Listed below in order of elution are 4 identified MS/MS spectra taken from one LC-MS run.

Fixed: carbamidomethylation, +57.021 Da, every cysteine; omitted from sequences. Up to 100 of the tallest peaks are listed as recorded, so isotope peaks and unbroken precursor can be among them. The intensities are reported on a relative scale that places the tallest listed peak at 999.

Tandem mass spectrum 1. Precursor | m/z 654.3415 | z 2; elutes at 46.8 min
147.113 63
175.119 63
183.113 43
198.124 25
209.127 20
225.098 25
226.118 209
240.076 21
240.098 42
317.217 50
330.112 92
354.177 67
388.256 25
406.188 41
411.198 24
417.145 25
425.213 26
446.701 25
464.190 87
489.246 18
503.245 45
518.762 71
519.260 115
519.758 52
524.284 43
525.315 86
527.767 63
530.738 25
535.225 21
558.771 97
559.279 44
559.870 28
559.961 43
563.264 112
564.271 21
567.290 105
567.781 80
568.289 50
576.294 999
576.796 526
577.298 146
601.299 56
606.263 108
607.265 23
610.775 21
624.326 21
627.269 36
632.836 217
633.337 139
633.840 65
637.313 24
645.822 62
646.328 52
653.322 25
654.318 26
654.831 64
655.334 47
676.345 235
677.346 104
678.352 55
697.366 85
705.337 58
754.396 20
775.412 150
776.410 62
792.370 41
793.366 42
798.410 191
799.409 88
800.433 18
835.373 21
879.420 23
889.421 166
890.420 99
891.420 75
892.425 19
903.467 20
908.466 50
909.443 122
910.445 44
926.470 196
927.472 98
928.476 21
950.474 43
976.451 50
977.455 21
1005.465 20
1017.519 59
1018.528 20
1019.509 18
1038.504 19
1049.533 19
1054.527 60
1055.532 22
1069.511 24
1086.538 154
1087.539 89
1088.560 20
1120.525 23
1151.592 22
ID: (+43.01)-LPQQTGDHAGIK [99%]
Peak annotations: 147.11 -> y1, 198.12 -> PQ-CO internal, 226.12 -> PQ internal, 317.22 -> y3, 354.18 -> PQQ internal, 388.26 -> y4, 518.76 -> y10-H2O^2, 519.26 -> y10-NH3^2, 519.76 -> y10-NH3^2+i, 525.32 -> y5, 527.77 -> y10^2, 567.29 -> y11-H2O^2, 567.78 -> y11-NH3^2, 576.29 -> y11^2, 576.80 -> y11^2+i, 577.30 -> y11^2+2i, 645.82 -> parent-NH3^2, 646.33 -> parent-NH3^2+i, 697.37 -> y7, 798.41 -> y8, 799.41 -> y8+i, 908.47 -> y9-H2O, 909.44 -> y9-NH3, 910.45 -> y9-NH3+i, 926.47 -> y9, 927.47 -> y9+i, 928.48 -> y9+2i, 1054.53 -> y10, 1055.53 -> y10+i

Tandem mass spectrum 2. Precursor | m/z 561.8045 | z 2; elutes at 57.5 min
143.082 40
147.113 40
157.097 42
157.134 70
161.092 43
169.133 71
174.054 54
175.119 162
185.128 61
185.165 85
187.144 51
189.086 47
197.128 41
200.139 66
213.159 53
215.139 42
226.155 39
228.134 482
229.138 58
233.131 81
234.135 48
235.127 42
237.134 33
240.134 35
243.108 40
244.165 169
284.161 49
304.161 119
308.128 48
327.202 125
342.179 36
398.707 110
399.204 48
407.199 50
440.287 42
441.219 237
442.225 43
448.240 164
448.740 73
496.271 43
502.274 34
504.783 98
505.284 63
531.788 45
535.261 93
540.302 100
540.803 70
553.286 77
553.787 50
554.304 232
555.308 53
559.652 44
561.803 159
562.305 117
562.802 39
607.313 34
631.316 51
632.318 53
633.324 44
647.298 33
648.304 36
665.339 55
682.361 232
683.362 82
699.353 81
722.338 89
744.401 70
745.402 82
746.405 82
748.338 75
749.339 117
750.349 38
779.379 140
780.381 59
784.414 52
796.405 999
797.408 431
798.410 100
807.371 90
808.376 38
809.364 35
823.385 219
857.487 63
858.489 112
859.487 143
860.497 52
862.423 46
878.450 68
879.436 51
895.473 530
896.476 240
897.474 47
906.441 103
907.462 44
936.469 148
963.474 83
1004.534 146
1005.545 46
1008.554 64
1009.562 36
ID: (+43.01)-ALVNQLHER [99%]
Peak annotations: 175.12 -> y1, 185.17 -> LV-CO internal, 200.14 -> a2, 213.16 -> LV internal, 228.13 -> b2, 229.14 -> b2+i, 243.11 -> NQ internal, 304.16 -> y2, 327.20 -> b3, 342.18 -> VNQ internal, 398.71 -> y6^2, 441.22 -> y3, 442.23 -> y3+i, 448.24 -> y7^2, 448.74 -> y7^2+i, 496.27 -> y8-NH3^2, 504.78 -> y8^2, 505.28 -> y8^2+i, 553.29 -> parent-NH3^2, 553.79 -> parent-NH3^2+i, 554.30 -> y4, 555.31 -> y4+i, 561.80 -> parent^2, 562.31 -> parent^2+i, 562.80 -> parent^2+2i, 665.34 -> y5-NH3, 682.36 -> y5, 683.36 -> y5+i, 779.38 -> y6-NH3, 780.38 -> y6-NH3+i, 796.41 -> y6, 797.41 -> y6+i, 798.41 -> y6+2i, 878.45 -> y7-NH3, 895.47 -> y7, 896.48 -> y7+i, 897.47 -> y7+2i, 1008.55 -> y8, 1009.56 -> y8+i

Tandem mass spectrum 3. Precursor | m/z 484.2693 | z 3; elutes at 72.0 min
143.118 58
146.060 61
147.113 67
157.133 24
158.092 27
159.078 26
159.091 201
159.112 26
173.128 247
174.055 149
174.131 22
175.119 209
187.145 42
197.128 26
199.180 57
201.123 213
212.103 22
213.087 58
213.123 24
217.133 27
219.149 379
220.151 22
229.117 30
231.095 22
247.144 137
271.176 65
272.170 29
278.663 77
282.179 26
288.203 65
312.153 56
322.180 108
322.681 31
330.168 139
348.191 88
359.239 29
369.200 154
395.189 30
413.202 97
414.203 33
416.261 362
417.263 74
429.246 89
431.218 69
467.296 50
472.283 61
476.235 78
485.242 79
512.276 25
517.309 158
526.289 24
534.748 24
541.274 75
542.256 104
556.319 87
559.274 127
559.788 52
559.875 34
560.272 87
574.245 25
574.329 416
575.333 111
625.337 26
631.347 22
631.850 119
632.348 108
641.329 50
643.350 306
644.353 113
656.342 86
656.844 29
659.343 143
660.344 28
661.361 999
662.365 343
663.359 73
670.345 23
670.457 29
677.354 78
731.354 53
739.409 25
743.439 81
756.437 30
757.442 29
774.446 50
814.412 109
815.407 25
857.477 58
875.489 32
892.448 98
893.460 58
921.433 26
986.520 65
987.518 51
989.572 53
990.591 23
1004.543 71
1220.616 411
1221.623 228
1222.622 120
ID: FVTVQ(+0.98)TISGTGALR [99%]
Peak annotations: 158.09 -> y1-NH3, 159.08 -> GT internal, 173.13 -> VT-CO internal, 174.13 -> VT-CO internal+i, 175.12 -> y1, 201.12 -> VT internal, 213.09 -> Q(+0.98)T-H2O internal, 219.15 -> a2, 220.15 -> a2+i, 229.12 -> VQ(+0.98) internal, 231.10 -> Q(+0.98)T internal, 247.14 -> b2, 271.18 -> y2-NH3, 278.66 -> y6-H2O^2, 288.20 -> y2, 322.18 -> y7-H2O^2, 322.68 -> y7-H2O^2+i, 348.19 -> b3, 359.24 -> y3, 416.26 -> y4, 417.26 -> y4+i, 429.25 -> b4-H2O, 517.31 -> y5, 556.32 -> y6-H2O, 559.27 -> b5-NH3, 560.27 -> b5-NH3+i, 574.33 -> y6, 575.33 -> y6+i, 643.35 -> y7-H2O, 644.35 -> y7-H2O+i, 659.34 -> b6-H2O, 660.34 -> b6-H2O+i, 661.36 -> y7, 662.37 -> y7+i, 677.35 -> b6, 756.44 -> y8-H2O, 757.44 -> y8-H2O+i, 774.45 -> y8, 857.48 -> y9-H2O, 875.49 -> y9, 986.52 -> y10-H2O, 987.52 -> y10-H2O+i, 1004.54 -> y10

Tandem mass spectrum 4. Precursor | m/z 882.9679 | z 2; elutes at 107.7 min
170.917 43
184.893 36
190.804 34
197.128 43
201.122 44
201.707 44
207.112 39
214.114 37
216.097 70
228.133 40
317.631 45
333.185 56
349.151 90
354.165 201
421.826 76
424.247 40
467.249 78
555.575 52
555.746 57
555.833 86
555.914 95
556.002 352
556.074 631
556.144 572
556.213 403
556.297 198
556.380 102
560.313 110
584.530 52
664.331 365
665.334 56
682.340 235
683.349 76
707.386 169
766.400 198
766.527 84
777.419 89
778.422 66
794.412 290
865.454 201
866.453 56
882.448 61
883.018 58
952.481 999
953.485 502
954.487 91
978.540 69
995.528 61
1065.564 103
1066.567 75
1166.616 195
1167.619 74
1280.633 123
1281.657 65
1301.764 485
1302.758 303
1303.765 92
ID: QIEINTISASFGGLASR via the M+1 peak [90%]
Peak annotations: 228.13 -> GGL internal, 333.19 -> y3, 349.15 -> SFGG internal, 354.17 -> b3-NH3, 467.25 -> b4-NH3, 560.31 -> y6, 682.34 -> b6-NH3, 707.39 -> y7, 794.41 -> y8, 865.45 -> y9, 866.45 -> y9+i, 952.48 -> y10, 953.49 -> y10+i, 954.49 -> y10+2i, 1065.56 -> y11, 1066.57 -> y11+i, 1166.62 -> y12, 1167.62 -> y12+i

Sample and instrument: The sample originates from Homo sapiens. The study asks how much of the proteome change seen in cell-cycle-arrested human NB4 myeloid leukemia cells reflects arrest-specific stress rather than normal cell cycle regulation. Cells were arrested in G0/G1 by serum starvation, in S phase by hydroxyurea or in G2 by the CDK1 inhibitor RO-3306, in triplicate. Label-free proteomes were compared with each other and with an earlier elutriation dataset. The sample: strain: NB4; material: cells; medium: RPMI-1640; method: label-free nanoLC-MS/MS, Q Exactive, Top10 HCD. The digesting enzyme was trypsin. Spectra were acquired by HCD fragmentation.